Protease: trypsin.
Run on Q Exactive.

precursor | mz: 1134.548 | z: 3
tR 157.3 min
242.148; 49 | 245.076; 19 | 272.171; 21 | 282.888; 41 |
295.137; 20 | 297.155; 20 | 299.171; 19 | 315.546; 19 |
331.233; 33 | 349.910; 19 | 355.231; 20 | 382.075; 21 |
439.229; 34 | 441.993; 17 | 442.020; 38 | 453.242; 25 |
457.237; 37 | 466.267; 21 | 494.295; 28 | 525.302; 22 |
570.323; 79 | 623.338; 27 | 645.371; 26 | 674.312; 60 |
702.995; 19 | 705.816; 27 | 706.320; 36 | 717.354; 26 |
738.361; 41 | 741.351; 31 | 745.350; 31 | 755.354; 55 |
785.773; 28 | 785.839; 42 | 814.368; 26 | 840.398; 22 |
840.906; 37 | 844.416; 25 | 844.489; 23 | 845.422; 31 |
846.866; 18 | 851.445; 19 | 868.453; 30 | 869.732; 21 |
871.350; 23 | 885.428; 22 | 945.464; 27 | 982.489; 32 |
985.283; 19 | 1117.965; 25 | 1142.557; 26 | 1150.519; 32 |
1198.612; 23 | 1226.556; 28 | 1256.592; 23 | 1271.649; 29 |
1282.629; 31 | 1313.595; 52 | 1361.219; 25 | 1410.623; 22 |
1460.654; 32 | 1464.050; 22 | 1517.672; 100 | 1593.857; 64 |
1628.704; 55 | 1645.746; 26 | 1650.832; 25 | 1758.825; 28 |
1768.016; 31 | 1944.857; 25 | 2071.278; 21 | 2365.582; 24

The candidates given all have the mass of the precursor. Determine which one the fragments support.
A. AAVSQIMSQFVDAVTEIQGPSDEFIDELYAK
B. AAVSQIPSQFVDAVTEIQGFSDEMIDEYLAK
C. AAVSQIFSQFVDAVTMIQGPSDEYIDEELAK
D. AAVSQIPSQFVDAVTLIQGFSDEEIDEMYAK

Option: B; peptide: AAVSQIPSQFVDAVTEIQGFSDEMIDEYLAK.

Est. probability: 99%
Identified fragments:
b3: 242.148
internal IQG: 299.171
y3: 331.233
b5-H2O: 439.229
b5: 457.237
y4: 494.295
b6: 570.323
y5: 623.338
internal PSQFVD: 674.312
y6: 738.361
y14-H2O(2+): 814.368
y7: 851.445
y8: 982.489
y10: 1226.556
y11: 1313.595
y12: 1460.654
y13: 1517.672
y14-NH3: 1628.704
y14: 1645.746
y15: 1758.825